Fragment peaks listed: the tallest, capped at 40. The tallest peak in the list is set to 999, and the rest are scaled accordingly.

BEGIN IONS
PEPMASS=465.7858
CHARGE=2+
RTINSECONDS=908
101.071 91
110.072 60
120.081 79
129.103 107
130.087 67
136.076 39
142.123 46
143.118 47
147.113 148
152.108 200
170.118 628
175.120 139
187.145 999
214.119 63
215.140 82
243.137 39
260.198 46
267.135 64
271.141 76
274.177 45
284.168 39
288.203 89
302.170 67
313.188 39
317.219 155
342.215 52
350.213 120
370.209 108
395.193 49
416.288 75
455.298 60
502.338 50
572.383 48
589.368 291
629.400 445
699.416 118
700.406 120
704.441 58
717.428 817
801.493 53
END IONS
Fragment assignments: y7 629.400, y3 317.219, y1 147.113, y1-H2O 129.103, y4 416.288, y1-NH3 130.087, b2 302.170, y6 572.383, y2 260.198, a2 274.177
Candidate: SK(+86.04)GGVVGIK, 90%
Calculated monoisotopic mass: 929.5546 Da
Precursor error: +2.6 ppm
Cleavages seen: 6 of 8
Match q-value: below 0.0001
Observed mass: 929.557 Da
Order taken from the database: S1-K2, G4-V5

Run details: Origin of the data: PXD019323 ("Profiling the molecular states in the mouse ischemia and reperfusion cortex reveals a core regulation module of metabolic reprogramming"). organism=Mus musculus. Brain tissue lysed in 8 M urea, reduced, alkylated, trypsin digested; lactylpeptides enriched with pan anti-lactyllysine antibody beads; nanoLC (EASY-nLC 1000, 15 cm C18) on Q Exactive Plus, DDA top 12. The peptides result from digestion with trypsin. Instrument: Q Exactive Plus, HCD.